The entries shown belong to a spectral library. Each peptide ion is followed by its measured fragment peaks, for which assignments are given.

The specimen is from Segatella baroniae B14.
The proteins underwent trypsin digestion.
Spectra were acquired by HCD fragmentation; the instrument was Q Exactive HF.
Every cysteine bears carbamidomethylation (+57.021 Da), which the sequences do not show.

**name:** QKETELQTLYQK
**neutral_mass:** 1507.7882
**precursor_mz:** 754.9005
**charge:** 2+
"m/z (Th)","intensity","Ion"
"745.900","10000","p-18^2"
"129.102","6270","y1-18"
"239.150","5082","b2-18"
"1252.642","4612","y10"
"240.134","4262","b2-17"
"438.234","4043","y3"
"278.153","3882",""
"1123.598","3558","y9"
"652.367","3071","y5"
"893.508","3033","y7"
"147.113","2523","y1"
"780.426","2477","y6"
"258.144","2297","y2-17"
"257.161","1988","b2"
"393.180","1969",""
"737.354","1954",""
"275.171","1894","y2"
"1022.551","1842","y8"
"369.176","1786","b3-17"
"1200.506","1724",""
"597.271","1643",""
"136.076","1578","imm Y"
"551.318","1575","y4"
"386.204","1537","b3"
"737.891","1468",""
"351.166","1465",""
"690.872","1424","y11^2"
"460.182","1325",""
"533.236","1323",""
"110.072","1314",""
"478.193","1288",""
"130.086","1247","y1-17"
"222.124","1239",""
"292.131","1147","internal YQ"
"1053.559","1137","b9-18"
"660.280","1092",""
"591.222","1019",""
"763.401","1013","y6-17"
"1234.633","994","b10"
"609.233","988",""
"970.414","983",""
"1099.458","979",""
"1216.621","954","b10-18"
"736.897","925",""
"320.125","903",""
"599.265","880","b5-17"
"470.224","808","b4-17"
"712.351","788","b6-17"
"581.252","784",""
"309.130","783",""
"600.223","747",""
"899.377","740",""
"669.280","707",""
"840.411","675","b7-17"
"711.347","663",""
"368.193","608","b3-18"
"335.172","594",""
"452.212","574",""
"563.241","570",""
"839.425","543","b7-18"
"403.200","539",""
"540.242","518",""
"516.209","511",""
"684.345","505",""
$$$$
Match confidence: very strong

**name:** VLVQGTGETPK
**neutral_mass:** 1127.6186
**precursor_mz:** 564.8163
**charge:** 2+
"m/z (Th)","intensity","Ion"
"213.160","10000","b2"
"185.165","9321","a2"
"689.346","7275","y7"
"916.474","5005","y9"
"817.405","4019","y8"
"800.380","3901","y8-17"
"86.097","3359","imm L/I"
"244.165","2983","y2"
"228.134","1714","internal VQ"
"345.213","1425","y3"
"400.201","1418","y8-18^2"
"159.076","1102","internal GT"
"482.236","1077",""
"799.395","1074","y8-18"
"187.071","1052",""
"531.278","978","y5"
"666.357","970",""
"632.325","918","y6"
"671.337","823","y7-18"
"595.321","815",""
"117.103","794",""
"312.228","765","b3"
"854.436","671",""
"767.402","670",""
"101.071","640","imm Q"
"941.469","627",""
"898.463","544","y9-18"
"211.108","537",""
"409.206","530","y8^2"
"782.367","529",""
"226.155","478","y2-18"
"1029.560","467","y10"
"84.045","421","imm E-18"
"319.172","415",""
"458.740","409","y9^2"
"147.113","408","y1"
"557.223","403",""
"556.237","371",""
"391.691","360",""
"129.103","327","y1-18"
"881.438","323",""
"288.120","323","internal TGE"
"655.304","321",""
"341.218","312","internal LVQ"
"267.207","311",""
"539.211","295",""
"446.187","287",""
"256.093","278",""
"428.178","278",""
"574.247","262",""
"673.311","262",""
"301.187","241",""
"456.174","229",""
"84.081","226","imm K-17"
"285.155","223","internal VQG"
"274.102","222",""
"474.256","219","y4"
"270.107","208","internal TGE-18"
"101.827","205",""
"450.226","204","y9-17^2"
"645.318","199",""
"329.255","191",""
"441.223","190",""
"391.195","177",""
$$$$
Match confidence: very strong

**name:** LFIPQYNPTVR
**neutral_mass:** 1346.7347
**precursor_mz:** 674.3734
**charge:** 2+
"m/z (Th)","intensity","Ion"
"974.503","10000","y8"
"261.159","5479","b2"
"487.755","4651","y8^2"
"233.164","4451","a2"
"749.393","3020","y6"
"120.081","1918","imm F"
"226.118","1670","internal PQ"
"472.287","1260","y4"
"877.452","1245","y7"
"586.331","925","y5"
"479.243","889","y8-17^2"
"1087.586","622","y9"
"219.149","568",""
"175.119","533","y1"
"108.275","410",""
"198.124","403","internal PQ-28"
"115.087","401",""
"503.223","376","internal PQYN"
"295.103","371",""
"941.553","371",""
"860.425","339","y7-17"
"430.224","327","y7-18^2"
"136.076","316","imm Y"
"957.482","299","y8-17"
"544.296","281","y9^2"
"389.184","268","internal PQY"
"304.164","239",""
"1054.637","203",""
"455.261","201","y4-17"
"665.867","190",""
"1107.488","172",""
"801.865","171",""
"887.418","167",""
"374.242","160","b3"
"171.113","157",""
"108.386","155",""
"643.389","153",""
"247.144","153",""
"129.102","148",""
"143.118","145",""
"166.061","143",""
"864.404","142",""
"766.347","138",""
"242.150","134",""
"101.071","132","imm Q"
"110.071","129",""
"475.234","125",""
"930.478","125",""
"662.350","123",""
"886.915","116",""
"569.305","110","y5-17"
"147.113","107",""
"108.284","106",""
$$$$
Match confidence: very strong